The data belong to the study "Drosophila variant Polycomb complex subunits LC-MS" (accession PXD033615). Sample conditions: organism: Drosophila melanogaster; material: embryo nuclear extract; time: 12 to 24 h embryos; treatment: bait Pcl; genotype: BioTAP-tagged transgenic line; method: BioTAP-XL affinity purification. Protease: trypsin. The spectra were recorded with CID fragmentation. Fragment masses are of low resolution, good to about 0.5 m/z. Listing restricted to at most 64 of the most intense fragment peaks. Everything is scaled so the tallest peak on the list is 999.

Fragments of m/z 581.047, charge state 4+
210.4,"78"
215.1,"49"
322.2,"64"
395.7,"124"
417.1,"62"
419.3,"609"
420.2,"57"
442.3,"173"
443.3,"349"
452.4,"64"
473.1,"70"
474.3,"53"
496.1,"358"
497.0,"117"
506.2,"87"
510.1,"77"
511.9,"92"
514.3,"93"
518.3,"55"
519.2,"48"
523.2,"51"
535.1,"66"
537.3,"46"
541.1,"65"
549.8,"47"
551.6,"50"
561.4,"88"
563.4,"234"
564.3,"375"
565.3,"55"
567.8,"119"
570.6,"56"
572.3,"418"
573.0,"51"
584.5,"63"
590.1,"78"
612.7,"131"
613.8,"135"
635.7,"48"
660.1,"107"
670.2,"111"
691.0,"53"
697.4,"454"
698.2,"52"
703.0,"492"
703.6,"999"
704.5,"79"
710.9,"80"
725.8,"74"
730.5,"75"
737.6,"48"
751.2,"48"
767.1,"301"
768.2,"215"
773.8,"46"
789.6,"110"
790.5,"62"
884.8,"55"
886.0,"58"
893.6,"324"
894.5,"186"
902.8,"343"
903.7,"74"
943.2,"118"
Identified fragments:
419.3: y3 +PFR
789.6: y7
395.7: y7²⁺
612.7: y11²⁺
670.2: y12²⁺ +D
767.1: b15²⁺
511.9: b15³⁺
893.6: b18-H2O²⁺
943.2: b19-H2O²⁺
902.8: y8 or b18²⁺
420.2: y3 iso1
790.5: y7 iso1
Proposed peptides: {"TLSNHTGNTGDLHALPSSVPFR": "confident"}
Chemical formula: C100H157N31O33 | Theoretical neutral mass: 2320.1560 Da | Intensity explained: 25% | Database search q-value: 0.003 | Residues whose order the peaks leave open: T1-G10, L12-L15, P16-V19, P20-R22